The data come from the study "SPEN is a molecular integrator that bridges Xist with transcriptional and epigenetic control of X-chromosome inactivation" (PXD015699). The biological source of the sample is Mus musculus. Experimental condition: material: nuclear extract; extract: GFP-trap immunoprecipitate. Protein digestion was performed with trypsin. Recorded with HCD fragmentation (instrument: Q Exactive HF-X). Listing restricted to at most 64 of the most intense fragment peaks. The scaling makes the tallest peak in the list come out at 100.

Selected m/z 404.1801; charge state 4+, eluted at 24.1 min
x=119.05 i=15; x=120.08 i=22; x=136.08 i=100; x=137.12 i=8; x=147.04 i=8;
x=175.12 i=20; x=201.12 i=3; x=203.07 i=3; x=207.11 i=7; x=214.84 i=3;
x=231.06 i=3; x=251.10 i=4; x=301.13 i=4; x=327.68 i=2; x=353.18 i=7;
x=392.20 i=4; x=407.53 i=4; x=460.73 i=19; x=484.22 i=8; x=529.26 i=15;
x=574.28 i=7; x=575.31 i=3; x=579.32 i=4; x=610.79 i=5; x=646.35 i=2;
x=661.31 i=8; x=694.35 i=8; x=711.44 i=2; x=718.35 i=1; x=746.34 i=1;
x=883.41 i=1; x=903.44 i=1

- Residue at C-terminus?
  Arginine [R].

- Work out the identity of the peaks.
  136.08 (Y immonium) | 175.12 (y1) | 203.07 (internal DD-28) | 231.06 (internal DD) | 251.10 (a2) | 301.13 (internal YH) | 327.68 (y4^2) | 353.18 (y7^3) | 392.20 (y5^2) | 407.53 (y8^3) | 460.73 (y6^2) | 484.22 (y10^3) | 529.26 (y7^2) | 610.79 (y8^2)

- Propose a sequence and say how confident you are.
  #1 YDDYHHERWHR	confident, 99%

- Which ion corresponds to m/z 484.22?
  The signal at m/z 484.22 corresponds to y10^3, namely the last 10 residues (DDYHHERWHR), charge 3+.

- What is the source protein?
  Splicing factor 1 (Sf1, F6SRV1), residues 132 to 142.

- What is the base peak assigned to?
  That's Y immonium at m/z 136.08, in other words the immonium ion of tyrosine.

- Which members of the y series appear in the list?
  y1, y4, y5, y6, y7, y8 and y10.